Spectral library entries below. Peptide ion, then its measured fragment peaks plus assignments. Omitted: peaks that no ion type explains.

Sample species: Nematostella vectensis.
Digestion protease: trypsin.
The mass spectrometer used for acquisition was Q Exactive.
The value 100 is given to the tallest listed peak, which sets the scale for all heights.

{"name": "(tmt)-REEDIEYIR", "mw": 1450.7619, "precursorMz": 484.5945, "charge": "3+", "mz": [102.055, 112.087, 136.075, 158.092, 175.118, 193.639, 230.169, 271.175, 288.202, 451.265, 487.317, 498.285, 515.312, 562.295, 580.306, 616.359, 627.328, 644.353, 693.390, 742.353, 759.380, 808.416, 872.462, 973.511, 1001.506, 1136.573, 1164.569], "intensity": [19.4, 10.6, 48.8, 14.4, 70.2, 9.6, 20.8, 8.9, 8.0, 30.2, 12.8, 10.7, 9.0, 8.2, 33.0, 18.1, 7.2, 24.9, 29.2, 28.1, 100.0, 7.8, 10.4, 16.3, 71.3, 13.7, 26.6], "assignment": ["E immonium", "R-NH3 immonium", "Y immonium", "y1-NH3", "y1", "b1++", "whole tag", "y2-NH3", "y2", "y3", "a2", "b2-NH3", "b2", "y4-H2O", "y4", "a3", "b3-NH3", "b3", "y5", "b4-NH3", "b4", "y6", "b5", "a6", "b6", "a7", "b7"]}
Estimated confidence: 99%

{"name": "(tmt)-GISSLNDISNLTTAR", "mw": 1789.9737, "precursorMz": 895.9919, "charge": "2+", "mz": [175.118, 229.129, 230.169, 246.155, 259.196, 287.190, 372.279, 400.274, 487.306, 546.343, 574.338, 687.422, 762.408, 801.464, 875.491, 916.490, 990.520, 1029.574, 1098.592, 1104.561, 1116.606, 1217.643, 1230.646, 1304.677, 1343.731, 1391.707, 1504.792], "intensity": [65.4, 9.4, 94.3, 11.2, 11.1, 51.2, 43.7, 38.2, 27.3, 9.6, 29.8, 21.2, 15.5, 16.1, 84.6, 100.0, 13.0, 23.3, 9.7, 20.3, 13.7, 14.7, 20.6, 22.9, 19.4, 44.7, 11.4], "assignment": ["y1", "y2-NH3", "whole tag", "y2", "a1", "b1", "a2", "b2", "b3", "a4", "b4", "b5", "y7", "b6", "y8", "b7", "y9", "b8", "b9-H2O", "y10", "b9", "y11", "b10", "y12", "b11", "y13", "y14"]}
Estimated confidence: 99%

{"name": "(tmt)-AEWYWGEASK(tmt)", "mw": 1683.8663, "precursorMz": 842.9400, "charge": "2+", "mz": [136.075, 159.091, 230.169, 273.211, 301.206, 376.274, 402.254, 430.248, 463.306, 534.343, 588.332, 616.327, 663.384, 720.406, 751.394, 779.389, 906.485, 965.467, 1069.547, 1151.534, 1255.627], "intensity": [10.7, 5.8, 100.0, 13.8, 25.0, 31.2, 14.5, 52.1, 17.0, 20.2, 11.7, 25.8, 5.7, 29.2, 10.4, 23.0, 19.0, 5.8, 9.6, 4.9, 5.1], "assignment": ["Y immonium", "W immonium", "whole tag", "a1", "b1", "y1", "a2", "b2", "y2", "y3", "a3", "b3", "y4", "y5", "a4", "b4", "y6", "b5", "y7", "b7", "y8"]}
Estimated confidence: 99%

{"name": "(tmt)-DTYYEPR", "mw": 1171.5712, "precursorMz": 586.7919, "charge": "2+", "mz": [102.055, 112.087, 136.075, 157.108, 158.092, 175.118, 230.169, 254.160, 255.144, 265.117, 272.170, 293.112, 345.195, 418.248, 446.243, 581.310, 591.294, 609.305, 727.336, 744.373, 772.368, 828.384, 873.415, 901.410], "intensity": [3.9, 6.6, 13.5, 1.4, 7.0, 30.2, 9.3, 3.6, 22.9, 1.8, 100.0, 1.3, 12.3, 3.5, 11.6, 7.0, 2.5, 27.3, 2.1, 11.5, 23.1, 15.6, 11.7, 27.4], "assignment": ["E immonium", "R-NH3 immonium", "Y immonium", "y1-H2O", "y1-NH3", "y1", "whole tag", "y2-H2O", "y2-NH3", "TY internal", "y2", "YE internal", "b1", "a2", "b2", "a3", "b3-H2O", "b3", "y5", "a4", "b4", "y6", "a5", "b5"]}
Estimated confidence: 99%

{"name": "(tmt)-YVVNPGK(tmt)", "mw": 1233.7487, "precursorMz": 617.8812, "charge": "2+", "mz": [230.169, 365.237, 376.274, 393.232, 433.295, 464.305, 492.300, 512.337, 530.348, 563.373, 591.368, 608.876, 609.365, 626.380, 627.364, 644.390, 677.415, 705.410, 743.458, 842.526, 859.483], "intensity": [76.0, 20.4, 17.0, 61.4, 7.1, 14.1, 56.3, 3.7, 100.0, 5.6, 35.1, 1.6, 12.3, 1.5, 7.2, 39.7, 6.8, 44.9, 27.5, 19.7, 3.0], "assignment": ["whole tag", "a1", "y1", "b1", "y2", "a2", "b2", "y3-H2O", "y3", "a3", "b3", "precursor-H2O++", "precursor-NH3++", "y4-H2O", "y4-NH3", "y4", "a4", "b4", "y5", "y6", "b6"]}
Estimated confidence: 99%